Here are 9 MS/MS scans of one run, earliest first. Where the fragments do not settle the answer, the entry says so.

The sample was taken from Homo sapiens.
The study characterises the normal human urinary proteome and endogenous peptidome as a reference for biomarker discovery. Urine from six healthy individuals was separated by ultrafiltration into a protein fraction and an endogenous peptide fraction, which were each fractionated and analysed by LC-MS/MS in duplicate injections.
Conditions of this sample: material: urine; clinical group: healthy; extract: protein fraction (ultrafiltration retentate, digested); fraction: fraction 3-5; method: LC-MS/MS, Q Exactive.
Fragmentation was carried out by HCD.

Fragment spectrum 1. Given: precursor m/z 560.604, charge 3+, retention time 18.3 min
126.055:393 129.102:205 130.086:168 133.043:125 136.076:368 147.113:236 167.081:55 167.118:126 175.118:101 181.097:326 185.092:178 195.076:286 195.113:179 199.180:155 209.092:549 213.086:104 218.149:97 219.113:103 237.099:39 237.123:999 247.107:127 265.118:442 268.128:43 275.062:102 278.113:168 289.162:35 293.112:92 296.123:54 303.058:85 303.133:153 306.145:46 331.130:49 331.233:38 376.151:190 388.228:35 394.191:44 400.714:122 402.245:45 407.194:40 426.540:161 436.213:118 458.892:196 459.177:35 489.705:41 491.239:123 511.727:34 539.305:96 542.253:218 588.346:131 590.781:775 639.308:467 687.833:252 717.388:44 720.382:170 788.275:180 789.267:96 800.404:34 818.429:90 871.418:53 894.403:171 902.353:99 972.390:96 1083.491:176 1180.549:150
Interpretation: [Gln->pyro-Glu]-QPPPPPPDATC[Carbamidomethyl]HQVR
Confidence: 99%
Calculated mass: 1678.7886 Da; Bond coverage: 9 of 14
Ions assigned:
m/z 175.12: y1
m/z 402.25: y3
m/z 539.31: y4
m/z 871.42: y7
m/z 436.21: y7++
m/z 1083.49: y9
m/z 542.25: y9++
m/z 1180.55: y10
m/z 590.78: y10++
m/z 639.31: y11++
m/z 687.83: y12++
m/z 458.89: y12+++
m/z 491.24: y13+++
m/z 209.09: b2
m/z 306.15: b3
m/z 181.10: a2
m/z 407.19: int(PPPD)
m/z 133.04: immonium C(cam)

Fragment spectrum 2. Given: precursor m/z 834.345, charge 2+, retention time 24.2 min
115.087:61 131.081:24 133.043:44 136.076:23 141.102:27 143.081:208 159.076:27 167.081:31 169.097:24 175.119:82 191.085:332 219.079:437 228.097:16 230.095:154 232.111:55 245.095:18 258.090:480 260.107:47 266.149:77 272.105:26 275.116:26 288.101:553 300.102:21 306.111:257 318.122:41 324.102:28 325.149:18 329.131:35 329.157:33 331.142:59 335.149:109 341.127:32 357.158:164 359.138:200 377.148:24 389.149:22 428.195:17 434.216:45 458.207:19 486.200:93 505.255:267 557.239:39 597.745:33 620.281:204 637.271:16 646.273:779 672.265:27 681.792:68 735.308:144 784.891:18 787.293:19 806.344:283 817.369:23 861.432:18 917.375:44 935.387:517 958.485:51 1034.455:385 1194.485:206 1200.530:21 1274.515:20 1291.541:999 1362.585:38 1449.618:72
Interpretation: SMSAPC[Carbamidomethyl]VEADDAVC[Carbamidomethyl]R
Confidence: 99%
Calculated mass: 1666.6749 Da; Bond coverage: 13 of 14
Ions assigned:
m/z 175.12: y1
m/z 335.15: y2
m/z 434.22: y3
m/z 505.26: y4
m/z 620.28: y5
m/z 735.31: y6
m/z 806.34: y7
m/z 935.39: y8
m/z 1034.46: y9
m/z 1194.49: y10
m/z 597.75: y10++
m/z 1291.54: y11
m/z 646.27: y11++
m/z 1362.59: y12
m/z 681.79: y12++
m/z 1449.62: y13
m/z 219.08: b2
m/z 306.11: b3
m/z 377.15: b4
m/z 318.12: y2-NH3
m/z 917.38: y8-H2O
m/z 1274.52: y11-NH3
m/z 637.27: y11-H2O++
m/z 288.10: b3-H2O
m/z 359.14: b4-H2O
m/z 191.09: a2
m/z 131.08: int(SA-CO)
m/z 141.10: int(AP-CO)
m/z 159.08: int(SA)
m/z 169.10: int(AP)
m/z 230.10: int(PC[Carbamidomethyl]-CO)
m/z 232.11: int(C[Carbamidomethyl]V-CO)
m/z 258.09: int(PC[Carbamidomethyl])
m/z 260.11: int(C[Carbamidomethyl]V)
m/z 331.14: int(AVC[Carbamidomethyl])
m/z 357.16: int(PC[Carbamidomethyl]V)
m/z 389.15: int(C[Carbamidomethyl]VE)
m/z 428.20: int(APC[Carbamidomethyl]V)
m/z 486.20: int(PC[Carbamidomethyl]VE)
m/z 557.24: int(PC[Carbamidomethyl]VEA)
m/z 672.27: int(PC[Carbamidomethyl]VEAD)
m/z 133.04: immonium C(cam)

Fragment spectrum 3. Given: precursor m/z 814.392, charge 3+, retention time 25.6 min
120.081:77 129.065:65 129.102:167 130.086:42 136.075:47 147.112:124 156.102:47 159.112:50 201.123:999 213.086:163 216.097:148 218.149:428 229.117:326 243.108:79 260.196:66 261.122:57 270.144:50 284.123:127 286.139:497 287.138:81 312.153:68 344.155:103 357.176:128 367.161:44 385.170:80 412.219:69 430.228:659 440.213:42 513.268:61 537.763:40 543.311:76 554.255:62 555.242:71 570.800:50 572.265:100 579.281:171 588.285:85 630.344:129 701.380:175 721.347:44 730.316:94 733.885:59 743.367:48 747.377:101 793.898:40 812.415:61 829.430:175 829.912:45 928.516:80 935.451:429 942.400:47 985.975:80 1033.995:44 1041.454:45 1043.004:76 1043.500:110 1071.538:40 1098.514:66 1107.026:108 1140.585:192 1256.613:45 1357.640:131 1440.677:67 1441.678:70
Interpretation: DIGANTPDATKGC[Carbamidomethyl]PDVQASLPDAK
Confidence: 99%
Calculated mass: 2440.1540 Da; Bond coverage: 15 of 23
Ions assigned:
m/z 147.11: y1
m/z 218.15: y2
m/z 430.23: y4
m/z 543.31: y5
m/z 630.34: y6
m/z 701.38: y7
m/z 1140.59: y11
m/z 570.80: y11++
m/z 1357.64: y13
m/z 743.37: y14++
m/z 793.90: y15++
m/z 935.45: y18++
m/z 985.98: y19++
m/z 1043.00: y20++
m/z 1107.03: y22++
m/z 229.12: b2
m/z 286.14: b3
m/z 357.18: b4
m/z 572.27: b6
m/z 129.10: y1-H2O
m/z 130.09: y1-NH3
m/z 412.22: y4-H2O
m/z 812.42: y8-NH3
m/z 513.27: y10-H2O++
m/z 1034.00: y20-H2O++
m/z 1098.51: y22-NH3++
m/z 554.26: b6-H2O
m/z 555.24: b6-NH3
m/z 201.12: a2
m/z 129.07: int(GA)
m/z 213.09: int(PD)
m/z 216.10: int(NT)
m/z 243.11: int(GAN)
m/z 284.12: int(PDA)
m/z 312.15: int(PDV)
m/z 344.16: int(GANT)
m/z 385.17: int(TPDA)
m/z 440.21: int(PDVQ)
m/z 1043.50: y20++ isotope

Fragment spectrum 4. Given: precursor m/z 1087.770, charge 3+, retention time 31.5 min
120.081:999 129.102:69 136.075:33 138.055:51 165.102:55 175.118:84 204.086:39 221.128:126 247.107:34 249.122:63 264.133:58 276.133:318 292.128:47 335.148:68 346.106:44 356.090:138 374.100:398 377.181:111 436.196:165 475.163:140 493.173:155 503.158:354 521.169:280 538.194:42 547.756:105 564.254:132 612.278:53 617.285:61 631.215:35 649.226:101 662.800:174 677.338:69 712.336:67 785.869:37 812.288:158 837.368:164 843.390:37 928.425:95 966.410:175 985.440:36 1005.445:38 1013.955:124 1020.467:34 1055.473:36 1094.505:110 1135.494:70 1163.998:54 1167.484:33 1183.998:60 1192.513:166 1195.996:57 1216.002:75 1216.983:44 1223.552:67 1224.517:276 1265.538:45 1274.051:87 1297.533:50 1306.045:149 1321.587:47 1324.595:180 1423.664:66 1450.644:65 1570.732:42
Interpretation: C[Carbamidomethyl]ETFQYGGC[Carbamidomethyl]MGNGNNFVTEKEC[Carbamidomethyl]LQTC[Carbamidomethyl]R via the M+1 peak
Confidence: 35%
Alternatives: C[Carbamidomethyl]ETFQYGGC[Carbamidomethyl]MGN[Deamidated]GNNFVTEKEC[Carbamidomethyl]LQTC[Carbamidomethyl]R, 25%; C[Carbamidomethyl]ETFQ[Deamidated]YGGC[Carbamidomethyl]MGNGNNFVTEKEC[Carbamidomethyl]LQTC[Carbamidomethyl]R, 25%
Ions assigned for the leading candidate:
m/z 175.12: y1
m/z 335.15: y2
m/z 436.20: y3
m/z 564.25: y4
m/z 677.34: y5
m/z 837.37: y6
m/z 966.41: y7
m/z 1094.51: y8
m/z 547.76: y8++
m/z 1223.55: y9
m/z 612.28: y9++
m/z 1324.60: y10
m/z 662.80: y10++
m/z 1423.66: y11
m/z 712.34: y11++
m/z 1570.73: y12
m/z 785.87: y12++
m/z 928.43: y15++
m/z 985.44: y16++
m/z 1013.96: y17++
m/z 538.19: b4
m/z 1005.45: y17-NH3++
m/z 649.23: b5-NH3
m/z 812.29: b6-NH3
m/z 221.13: int(TF-CO)
m/z 249.12: int(TF)
m/z 264.13: int(QY-CO)
m/z 276.13: int(FQ)
m/z 292.13: int(QY)
m/z 377.18: int(TFQ)
m/z 120.08: immonium F
m/z 136.08: immonium Y

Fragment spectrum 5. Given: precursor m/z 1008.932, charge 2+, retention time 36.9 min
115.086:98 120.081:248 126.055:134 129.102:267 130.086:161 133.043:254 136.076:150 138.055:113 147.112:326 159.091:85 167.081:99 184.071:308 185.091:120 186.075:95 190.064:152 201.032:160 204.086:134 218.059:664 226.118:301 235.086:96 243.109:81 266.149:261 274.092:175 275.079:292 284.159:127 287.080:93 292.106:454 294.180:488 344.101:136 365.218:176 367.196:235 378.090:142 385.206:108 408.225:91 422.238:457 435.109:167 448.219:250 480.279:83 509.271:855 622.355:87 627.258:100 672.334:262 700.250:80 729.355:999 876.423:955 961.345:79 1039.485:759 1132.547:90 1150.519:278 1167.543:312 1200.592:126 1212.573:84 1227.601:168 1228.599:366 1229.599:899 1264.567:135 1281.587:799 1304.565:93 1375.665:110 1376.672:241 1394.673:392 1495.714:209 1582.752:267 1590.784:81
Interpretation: GC[Carbamidomethyl]GC[Carbamidomethyl]STLNQYFGYSGAFK
Confidence: 99%
Calculated mass: 2015.8506 Da; Bond coverage: 16 of 17
Ions assigned:
m/z 147.11: y1
m/z 294.18: y2
m/z 365.22: y3
m/z 422.24: y4
m/z 509.27: y5
m/z 672.33: y6
m/z 729.36: y7
m/z 876.42: y8
m/z 1039.49: y9
m/z 1167.54: y10
m/z 1281.59: y11
m/z 1394.67: y12
m/z 1495.71: y13
m/z 1582.75: y14
m/z 218.06: b2
m/z 275.08: b3
m/z 435.11: b4
m/z 129.10: y1-H2O
m/z 130.09: y1-NH3
m/z 1150.52: y10-NH3
m/z 1264.57: y11-NH3
m/z 1376.67: y12-H2O
m/z 961.35: b9-NH3
m/z 190.06: a2
m/z 243.11: int(NQ)
m/z 378.09: int(C[Carbamidomethyl]GC[Carbamidomethyl])
m/z 120.08: immonium F
m/z 133.04: immonium C(cam)
m/z 136.08: immonium Y

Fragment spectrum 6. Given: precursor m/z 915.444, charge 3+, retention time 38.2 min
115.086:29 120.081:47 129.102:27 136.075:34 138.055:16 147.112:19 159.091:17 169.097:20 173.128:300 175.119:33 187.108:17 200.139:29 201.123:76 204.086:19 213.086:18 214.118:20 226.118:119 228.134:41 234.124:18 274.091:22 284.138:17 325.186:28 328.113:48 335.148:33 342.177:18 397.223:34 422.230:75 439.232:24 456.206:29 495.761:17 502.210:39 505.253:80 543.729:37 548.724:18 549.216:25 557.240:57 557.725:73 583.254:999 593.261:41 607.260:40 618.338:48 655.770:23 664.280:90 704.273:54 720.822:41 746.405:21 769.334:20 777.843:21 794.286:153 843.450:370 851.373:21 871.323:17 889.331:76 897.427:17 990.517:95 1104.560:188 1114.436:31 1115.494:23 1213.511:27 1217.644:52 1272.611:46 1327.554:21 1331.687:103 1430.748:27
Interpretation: SLPNDKEGSC[Carbamidomethyl]PQ[Deamidated]VNINFPQLGLC[Carbamidomethyl]R
Confidence: 65%
Alternatives: SLPN[Deamidated]DKEGSC[Carbamidomethyl]PQVNINFPQLGLC[Carbamidomethyl]R, 30%
These differ only in where the modification sits.
Ions assigned for the leading candidate:
m/z 175.12: y1
m/z 335.15: y2
m/z 505.25: y4
m/z 618.34: y5
m/z 746.41: y6
m/z 843.45: y7
m/z 422.23: y7++
m/z 990.52: y8
m/z 495.76: y8++
m/z 1104.56: y9
m/z 1217.64: y10
m/z 1331.69: y11
m/z 1430.75: y12
m/z 1272.61: y22++
m/z 201.12: b2
m/z 593.26: b11++
m/z 456.21: b9-NH3++
m/z 173.13: a2
m/z 325.19: int(LPN)
m/z 342.18: int(NIN)
m/z 120.08: immonium F

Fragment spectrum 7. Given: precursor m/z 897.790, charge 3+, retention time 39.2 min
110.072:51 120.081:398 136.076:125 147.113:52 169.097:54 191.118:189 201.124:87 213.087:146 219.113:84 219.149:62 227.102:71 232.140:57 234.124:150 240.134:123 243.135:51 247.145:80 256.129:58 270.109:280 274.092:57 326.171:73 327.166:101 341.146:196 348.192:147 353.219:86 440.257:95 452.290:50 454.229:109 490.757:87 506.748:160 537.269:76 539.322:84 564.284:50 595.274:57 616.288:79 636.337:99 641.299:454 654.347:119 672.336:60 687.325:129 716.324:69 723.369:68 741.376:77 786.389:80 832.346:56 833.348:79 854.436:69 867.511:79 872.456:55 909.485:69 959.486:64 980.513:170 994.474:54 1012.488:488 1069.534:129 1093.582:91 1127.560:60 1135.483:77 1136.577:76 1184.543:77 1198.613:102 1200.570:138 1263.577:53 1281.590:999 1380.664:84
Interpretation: AFPDQLTVSPAALVPGDPEVAC[Carbamidomethyl]TAHK
Confidence: 99%
Calculated mass: 2690.3374 Da; Bond coverage: 13 of 25
Ions assigned:
m/z 147.11: y1
m/z 616.29: y5
m/z 687.33: y6
m/z 786.39: y7
m/z 1012.49: y9
m/z 506.75: y9++
m/z 1184.54: y11
m/z 1281.59: y12
m/z 641.30: y12++
m/z 1380.66: y13
m/z 219.11: b2
m/z 672.34: b6
m/z 872.46: b8
m/z 959.49: b9
m/z 1198.61: b12
m/z 994.47: y9-H2O
m/z 1263.58: y12-H2O
m/z 854.44: b8-H2O
m/z 191.12: a2
m/z 169.10: int(PA)
m/z 201.12: int(TV)
m/z 213.09: int(PD)
m/z 227.10: int(PE)
m/z 240.13: int(PAA)
m/z 256.13: int(SPA)
m/z 270.11: int(PGD)
m/z 326.17: int(PEV)
m/z 327.17: int(SPAA)
m/z 341.15: int(PDQ)
m/z 353.22: int(PAAL)
m/z 452.29: int(PAALV)
m/z 454.23: int(PDQL)
m/z 595.27: int(PGDPEV)
m/z 654.35: int(PDQLTV)
m/z 110.07: immonium H
m/z 120.08: immonium F

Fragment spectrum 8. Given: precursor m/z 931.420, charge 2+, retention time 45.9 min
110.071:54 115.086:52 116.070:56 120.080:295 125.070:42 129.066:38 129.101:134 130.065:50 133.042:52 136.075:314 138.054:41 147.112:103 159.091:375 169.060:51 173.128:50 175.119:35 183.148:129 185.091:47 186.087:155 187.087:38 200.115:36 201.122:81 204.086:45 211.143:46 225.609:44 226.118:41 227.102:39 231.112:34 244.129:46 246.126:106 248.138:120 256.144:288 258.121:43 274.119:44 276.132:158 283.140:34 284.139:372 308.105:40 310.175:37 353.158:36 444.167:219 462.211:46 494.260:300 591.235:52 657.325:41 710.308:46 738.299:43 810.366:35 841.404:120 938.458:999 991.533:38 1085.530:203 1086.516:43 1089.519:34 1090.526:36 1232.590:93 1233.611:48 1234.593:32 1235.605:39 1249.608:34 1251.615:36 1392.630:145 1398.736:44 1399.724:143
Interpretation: GQPWC[Carbamidomethyl]FFPPSYPSYK via the M+1 peak
Confidence: 90%
Calculated mass: 1859.8341 Da; Bond coverage: 11 of 14
Ions assigned:
m/z 147.11: y1
m/z 310.18: y2
m/z 494.26: y4
m/z 657.33: y5
m/z 841.40: y7
m/z 938.46: y8
m/z 1085.53: y9
m/z 1232.59: y10
m/z 1392.63: y11
m/z 186.09: b2
m/z 283.14: b3
m/z 129.10: y1-H2O
m/z 169.06: b2-NH3
m/z 185.09: int(PS)
m/z 226.12: int(QP)
m/z 256.14: int(PW-CO)
m/z 284.14: int(PW)
m/z 308.11: int(C[Carbamidomethyl]F)
m/z 444.17: int(PWC[Carbamidomethyl])
m/z 591.24: int(PWC[Carbamidomethyl]F)
m/z 120.08: immonium F
m/z 133.04: immonium C(cam)
m/z 136.08: immonium Y
m/z 159.09: immonium W

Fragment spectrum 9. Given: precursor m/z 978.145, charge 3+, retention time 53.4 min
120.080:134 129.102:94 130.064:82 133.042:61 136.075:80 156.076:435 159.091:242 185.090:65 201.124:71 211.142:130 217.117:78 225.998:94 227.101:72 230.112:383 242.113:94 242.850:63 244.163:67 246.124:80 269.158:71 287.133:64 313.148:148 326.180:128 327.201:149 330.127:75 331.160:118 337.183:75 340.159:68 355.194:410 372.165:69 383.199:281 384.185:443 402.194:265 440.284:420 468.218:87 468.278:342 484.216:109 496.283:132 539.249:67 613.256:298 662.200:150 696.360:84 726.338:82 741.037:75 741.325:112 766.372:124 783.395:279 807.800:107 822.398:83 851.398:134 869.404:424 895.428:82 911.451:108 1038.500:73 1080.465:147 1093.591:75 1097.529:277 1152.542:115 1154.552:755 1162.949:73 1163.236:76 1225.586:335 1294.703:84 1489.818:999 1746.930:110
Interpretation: TQTAPGGQGAPWAEELLAGWQSAELGGLH
Confidence: 99%
Calculated mass: 2931.4151 Da; Bond coverage: 16 of 28
Ions assigned:
m/z 156.08: y1
m/z 269.16: y2
m/z 326.18: y3
m/z 383.20: y4
m/z 496.28: y5
m/z 696.36: y7
m/z 783.40: y8
m/z 911.45: y9
m/z 1097.53: y10
m/z 1154.55: y11
m/z 1225.59: y12
m/z 230.11: b2
m/z 331.16: b3
m/z 402.19: b4
m/z 869.40: b10
m/z 1152.54: b12
m/z 313.15: b3-H2O
m/z 384.19: b4-H2O
m/z 539.25: b6-NH3
m/z 851.40: b10-H2O
m/z 287.13: int(QSA)
m/z 330.13: int(AEE)
m/z 340.16: int(PGGQ)
m/z 372.17: int(GWQ)
m/z 468.22: int(PGGQGA)
m/z 484.22: int(PWAE)
m/z 613.26: int(PWAEE)
m/z 726.34: int(PWAEEL)
m/z 159.09: immonium W